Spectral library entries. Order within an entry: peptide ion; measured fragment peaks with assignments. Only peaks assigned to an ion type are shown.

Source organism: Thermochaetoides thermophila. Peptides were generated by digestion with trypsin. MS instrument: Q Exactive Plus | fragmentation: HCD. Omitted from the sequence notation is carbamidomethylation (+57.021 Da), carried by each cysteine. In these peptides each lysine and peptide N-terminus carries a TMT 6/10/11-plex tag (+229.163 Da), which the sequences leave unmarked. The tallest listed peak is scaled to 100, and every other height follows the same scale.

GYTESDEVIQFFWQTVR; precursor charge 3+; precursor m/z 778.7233
101.0706	3	Q immonium
102.0547	7	E immonium
120.0804	9	F immonium
159.0912	6	W immonium
175.1184	10	y1
203.0658	3	int SD
230.1693	3	cleaved tag
242.1492	8	int IQ
245.0759	7	int DE
274.1865	5	y2
332.1076	4	int ESD
375.2335	9	y3
450.2542	4	b2
503.2923	12	y4
533.2920	3	b3-H2O
547.2819	4	y8-H2O 2+
551.3010	9	b3
680.3434	18	b4
689.3710	28	y5
749.3656	3	b5-H2O
767.3749	10	b5
836.4393	38	y6
864.3911	3	b6-H2O
882.4022	43	b6
983.5156	45	y7
1011.4442	100	b7
1082.5176	8	a8
1094.5403	11	y8-NH3
1110.5116	57	b8
1111.5558	46	y8
1223.5973	14	b9
1224.6440	20	y9
1351.6544	4	b10
Match confidence: 99%

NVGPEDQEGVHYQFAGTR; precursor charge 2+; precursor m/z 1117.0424
175.1185	11	y1
230.1695	45	cleaved tag
316.2169	17	a1
344.2118	94	b1
404.2236	13	y4
415.2852	41	a2
443.2801	62	b2
500.3015	43	b3
551.2936	15	y5
679.3503	13	y6
696.3404	13	b11 2+
726.3971	17	b5
841.4229	75	b6
841.9001	13	b13 2+
842.4158	46	y7
945.4380	8	y17 2+
969.4839	11	b7
979.4718	40	y8
1098.5253	15	b8
1108.0361	27	parent-H2O 2+
1108.5337	100	parent-NH3 2+
1135.5616	40	y10
1155.5446	13	b9
1254.6139	21	b10
1264.6051	13	y11
1374.6448	9	b11-NH3
1375.6431	12	y12-NH3
1391.6744	9	b11
1392.6632	60	y12
1507.6870	15	y13
1790.8032	16	y16
Match confidence: 99%

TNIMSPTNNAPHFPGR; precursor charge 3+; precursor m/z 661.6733
104.0526	9	M immonium
110.0711	7	H immonium
175.1186	10	y1
207.1235	9	int PH-CO
230.1695	13	cleaved tag
235.1182	19	int PH
307.1631	13	y5 2+
312.1678	5	y3-NH3
313.1494	7	int PTN
329.1919	39	y3
355.6890	22	y6 2+
382.1891	5	int PHF
427.1924	6	int PTNN
445.2595	22	b2
476.2599	31	y4
530.3489	14	a3
558.3432	50	b3
613.3193	21	y5
655.9937	6	parent-NH3 3+
689.3837	59	b4
710.3713	100	y6
748.4191	12	a5
758.4049	19	b5-H2O
776.4156	82	b5
781.4100	16	y7
895.4508	14	y8
956.5042	5	b7-H2O
974.5150	12	b7
1009.4913	15	y9
1088.5571	8	b8
1110.5386	10	y10
1202.6006	10	b9
1207.5918	13	y11
1273.6326	9	b10
1294.6296	5	y12
Match confidence: 99%

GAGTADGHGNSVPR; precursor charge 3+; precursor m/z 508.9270
110.0710	61	H immonium
167.0923	10	int GH-CO
175.1185	21	y1
195.0872	11	int GH
230.1696	9	cleaved tag
255.1443	20	y2-NH3
272.1708	14	y2
383.6999	22	y7 2+
412.2110	11	y8 2+
415.2489	8	b3
448.7237	10	b8 2+
458.2700	12	y4
477.2350	8	b9 2+
488.3013	5	a4
502.9240	15	parent-H2O 3+
503.2566	16	parent-NH3 3+
516.2962	19	b4
534.2556	6	b10 2+
568.7662	9	b11-H2O 2+
572.3135	20	y5
577.7724	6	b11 2+
587.3333	14	b5
612.3072	6	y6-NH3
629.3350	100	y6
702.3605	57	b6
759.3818	71	b7
766.3928	7	y7
823.4160	10	y8
938.4447	6	y9
Match confidence: 99%

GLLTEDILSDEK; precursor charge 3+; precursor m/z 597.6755
102.0547	2	E immonium
201.1229	4	int LS
230.1694	8	cleaved tag
245.0760	3	int ED
346.1231	6	int TED
376.2744	22	y1
400.2745	4	b2
487.3067	3	y2-H2O
505.3169	23	y2
513.3585	15	b3
614.4064	11	b4
620.3438	23	y3
689.3658	4	y4-H2O
707.3758	57	y4
743.4485	7	b5
802.4496	3	y5-H2O
820.4604	16	y5
858.4748	100	b6
943.5649	3	a7
971.5592	26	b7
Match confidence: 99%

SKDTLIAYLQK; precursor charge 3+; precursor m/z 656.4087
136.0752	12	Y immonium
230.1693	30	cleaved tag
376.2745	49	y1
395.2455	46	b3 2+
445.7692	23	b4 2+
487.3071	11	y2-NH3
502.3129	49	b5 2+
504.3332	58	y2
558.8540	69	b6 2+
594.3721	100	b7 2+
617.4166	44	y3
647.3856	9	y9 2+
650.7339	9	parent-NH3 3+
675.9035	37	b8 2+
732.4468	16	b9 2+
780.4797	41	y4
796.4708	11	b10 2+
851.5156	41	y5
964.5997	17	y6
1003.6196	10	b5
1116.7039	13	b6
1178.7325	18	y8
1187.7452	11	b7
Match confidence: 99%